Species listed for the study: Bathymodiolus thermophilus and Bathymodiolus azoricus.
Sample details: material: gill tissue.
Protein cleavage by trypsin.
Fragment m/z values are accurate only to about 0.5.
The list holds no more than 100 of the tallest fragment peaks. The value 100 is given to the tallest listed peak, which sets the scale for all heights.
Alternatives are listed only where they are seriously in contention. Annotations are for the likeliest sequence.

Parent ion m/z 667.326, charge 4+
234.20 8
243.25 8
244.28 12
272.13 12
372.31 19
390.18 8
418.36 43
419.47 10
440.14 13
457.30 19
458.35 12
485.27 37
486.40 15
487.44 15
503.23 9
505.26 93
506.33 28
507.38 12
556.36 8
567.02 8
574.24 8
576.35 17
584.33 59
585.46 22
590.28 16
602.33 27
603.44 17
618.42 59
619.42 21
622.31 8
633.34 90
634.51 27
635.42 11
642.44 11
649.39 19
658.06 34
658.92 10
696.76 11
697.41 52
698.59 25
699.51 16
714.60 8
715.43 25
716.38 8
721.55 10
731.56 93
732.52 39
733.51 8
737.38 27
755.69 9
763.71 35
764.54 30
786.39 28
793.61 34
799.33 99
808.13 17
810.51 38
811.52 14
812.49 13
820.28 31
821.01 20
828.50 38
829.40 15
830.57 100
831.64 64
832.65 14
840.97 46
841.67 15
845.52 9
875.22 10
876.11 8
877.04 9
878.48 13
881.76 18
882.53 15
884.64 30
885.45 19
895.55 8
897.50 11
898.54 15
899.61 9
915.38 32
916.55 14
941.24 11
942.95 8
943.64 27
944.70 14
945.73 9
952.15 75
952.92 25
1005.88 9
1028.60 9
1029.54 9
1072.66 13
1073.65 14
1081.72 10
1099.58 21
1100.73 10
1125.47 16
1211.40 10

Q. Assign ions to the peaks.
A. y4 at 505.26, y5 +A at 576.35, y6 +G at 633.34, y8 +NM at 878.48, y13^2 at 763.71, y14^2 +L at 820.28, y15^2 +E at 884.64, y16^2 +I at 941.24, y21^3 at 799.33, b3 +DGV at 272.13, b8 at 786.39, b10 +IE at 1028.60, b15^2 at 830.57, b17^2 +EN at 952.15, b20^2 +MGA at 1081.72, b22^2 +QM at 1211.40, y4 13C at 506.33, y6 13C at 634.51

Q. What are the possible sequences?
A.
#1 DGVSVAQEIELENKFENMGAQMVK [confident]

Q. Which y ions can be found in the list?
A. y4, y5, y6, y8, y13, y14, y15, y16 and y21.

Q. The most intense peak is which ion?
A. m/z 830.57 is labelled b15^2, which refers to the first 15 residues (DGVSVAQEIELENKF), charge 2+.